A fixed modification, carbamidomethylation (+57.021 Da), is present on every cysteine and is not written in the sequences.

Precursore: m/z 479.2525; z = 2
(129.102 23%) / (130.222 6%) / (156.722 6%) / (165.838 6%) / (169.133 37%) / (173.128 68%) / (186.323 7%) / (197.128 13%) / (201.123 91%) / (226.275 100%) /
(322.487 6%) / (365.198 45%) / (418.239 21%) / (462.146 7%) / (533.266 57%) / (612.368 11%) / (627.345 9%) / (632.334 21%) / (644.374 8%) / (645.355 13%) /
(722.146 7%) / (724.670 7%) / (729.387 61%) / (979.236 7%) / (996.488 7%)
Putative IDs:
- DLPVDSGVR	99%
Calculated monoisotopic mass: 956.4927 Da
Mass error: -2.4 ppm
Matched intensity: 54%
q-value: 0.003
Measured neutral mass: 956.490 Da
Annotated peaks:
(129.102 23%) (n/a) / (130.222 6%) (n/a) / (156.722 6%) (n/a) / (165.838 6%) (n/a) / (169.133 37%) (int(PV-CO)) / (173.128 68%) (n/a) / (186.323 7%) (n/a) / (197.128 13%) (int(PV)) / (201.123 91%) (a2) / (226.275 100%) (n/a) /
(322.487 6%) (n/a) / (365.198 45%) (y7++) / (418.239 21%) (y4) / (462.146 7%) (n/a) / (533.266 57%) (y5) / (612.368 11%) (n/a) / (627.345 9%) (n/a) / (632.334 21%) (y6) / (644.374 8%) (n/a) / (645.355 13%) (n/a) /
(722.146 7%) (n/a) / (724.670 7%) (n/a) / (729.387 61%) (y7) / (979.236 7%) (n/a) / (996.488 7%) (n/a)

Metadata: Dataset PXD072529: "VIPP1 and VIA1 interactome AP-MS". Species listed for the study: Synechocystis sp. PCC 6803 and Chlamydomonas reinhardtii. Experimental condition: extract: co-immunoprecipitation eluate, in-gel trypsin digest. Digested with trypsin. Tandem mass spectra were obtained by HCD.